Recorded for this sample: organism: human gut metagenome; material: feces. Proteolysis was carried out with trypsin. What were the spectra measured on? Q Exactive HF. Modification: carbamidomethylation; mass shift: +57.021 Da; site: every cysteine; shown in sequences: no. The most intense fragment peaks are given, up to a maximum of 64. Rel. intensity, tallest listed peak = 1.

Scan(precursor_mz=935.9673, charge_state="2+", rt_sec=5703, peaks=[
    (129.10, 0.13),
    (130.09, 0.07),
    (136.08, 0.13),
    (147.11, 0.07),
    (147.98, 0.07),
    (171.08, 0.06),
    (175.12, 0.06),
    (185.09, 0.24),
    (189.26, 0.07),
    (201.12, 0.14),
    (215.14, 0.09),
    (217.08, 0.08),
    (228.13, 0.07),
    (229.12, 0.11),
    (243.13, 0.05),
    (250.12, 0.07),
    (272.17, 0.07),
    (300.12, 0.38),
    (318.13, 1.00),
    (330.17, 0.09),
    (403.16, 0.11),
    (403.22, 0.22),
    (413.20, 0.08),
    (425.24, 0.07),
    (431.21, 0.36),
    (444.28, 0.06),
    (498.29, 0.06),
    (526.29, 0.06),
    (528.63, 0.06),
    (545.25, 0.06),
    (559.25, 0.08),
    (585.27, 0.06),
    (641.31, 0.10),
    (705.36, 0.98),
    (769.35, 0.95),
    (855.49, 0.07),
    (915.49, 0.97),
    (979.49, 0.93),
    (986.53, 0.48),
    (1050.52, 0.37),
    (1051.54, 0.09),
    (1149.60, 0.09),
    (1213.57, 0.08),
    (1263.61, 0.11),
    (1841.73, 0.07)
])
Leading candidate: TTDLLNYAPLPSM[+15.9949]AGYK
Estimated probability: 99%
Calculated monoisotopic mass: 1869.9183 Da | Bonds covered: 7 of 16 | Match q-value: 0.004
Annotation:
* 129.10 = y1-H2O+
* 130.09 = y1-NH3+
* 136.08 = imm Y
* 147.11 = y1+
* 185.09 = b2-H2O+
* 201.12 = internal DL-CO
* 217.08 = internal TD
* 228.13 = internal LN
* 229.12 = internal DL
* 300.12 = b3-H2O+
* 318.13 = b3+
* 330.17 = internal TDL
* 403.16 = internal PSM[+15.9949]A
* 403.22 = a4+
* 413.20 = b4-H2O+
* 431.21 = b4+
* 526.29 = b5-H2O+
* 585.27 = y5+
* 641.31 = b6-NH3+
* 705.36 = y7-CH4SO+
* 769.35 = y7+
* 915.49 = y9-CH4SO+
* 979.49 = y9+
* 986.53 = y10-CH4SO+
* 1050.52 = y10+
* 1051.54 = y10+ iso1
* 1149.60 = y11-CH4SO+